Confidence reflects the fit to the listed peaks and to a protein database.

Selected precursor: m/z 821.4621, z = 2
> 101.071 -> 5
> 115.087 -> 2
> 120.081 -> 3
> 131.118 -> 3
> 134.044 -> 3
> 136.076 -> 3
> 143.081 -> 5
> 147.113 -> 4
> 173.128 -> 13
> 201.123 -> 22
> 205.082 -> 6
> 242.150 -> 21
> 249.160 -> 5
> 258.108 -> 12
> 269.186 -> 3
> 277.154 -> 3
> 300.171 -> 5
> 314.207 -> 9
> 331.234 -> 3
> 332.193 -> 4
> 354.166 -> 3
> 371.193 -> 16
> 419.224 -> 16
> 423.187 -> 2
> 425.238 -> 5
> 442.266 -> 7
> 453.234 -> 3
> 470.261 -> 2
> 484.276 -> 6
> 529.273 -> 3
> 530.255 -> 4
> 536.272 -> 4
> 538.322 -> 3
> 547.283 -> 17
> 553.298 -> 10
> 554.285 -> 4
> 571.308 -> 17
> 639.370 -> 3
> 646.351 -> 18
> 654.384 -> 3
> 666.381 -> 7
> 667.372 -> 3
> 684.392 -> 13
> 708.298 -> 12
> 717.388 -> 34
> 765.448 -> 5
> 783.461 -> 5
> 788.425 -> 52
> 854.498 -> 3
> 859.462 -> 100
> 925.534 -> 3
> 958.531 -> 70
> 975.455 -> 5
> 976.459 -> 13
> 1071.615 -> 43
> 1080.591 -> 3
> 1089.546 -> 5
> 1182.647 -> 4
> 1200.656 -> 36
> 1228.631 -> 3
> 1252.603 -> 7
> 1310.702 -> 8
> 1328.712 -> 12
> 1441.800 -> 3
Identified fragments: imm(Q) (101.071) | int AA-28 (115.087) | int AA (143.081) | y1 (147.113) | a2 (173.128) | b2 (201.123) | int LQ (242.150) | int QE (258.108) | b3 (314.207) | y3 (332.193) | int LQE (371.193) | y4 (419.224) | b4-17 (425.238) | b4 (442.266) | int QELV (470.261) | int LLQE (484.276) | y5-18 (529.273) | y5-17 (530.255) | y5 (547.283) | b5-18 (553.298) | b5-17 (554.285) | b5 (571.308) | y6 (646.351) | b6-18 (666.381) | b6-17 (667.372) | b6 (684.392) | y7 (717.388) | b7-18 (765.448) | b7 (783.461) | y8 (788.425) | b8 (854.498) | y9 (859.462) | b9 (925.534) | y10 (958.531) | y11 (1071.615) | y12-18 (1182.647) | y12 (1200.656) | y13-18 (1310.702) | y13 (1328.712) | y14 (1441.800)
Top hit: SLLQELVAAAVQSGQK, near certain, 99%
Calculated monoisotopic mass: 1640.9097 Da; Intensity explained: 86%; Bonds covered: 13 of 15; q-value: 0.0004; Neutral mass: 1640.910 Da; Order not fixed by the main ion series: S1-L2, G14-Q15

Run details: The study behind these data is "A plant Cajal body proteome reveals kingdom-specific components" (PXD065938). Sample: Nicotiana benthamiana. Experimental condition: material: leaf nuclear fractions and isolated Cajal bodies; extract: fluorescence-activated sorted nuclei and particles, crosslink reversed; method: label-free, Orbitrap Exploris 480, top20 HCD; pooled peak list. The proteins underwent trypsin digestion. The peak lists were processed by MaxQuant, which moves fragments of known charge to their 1+ m/z.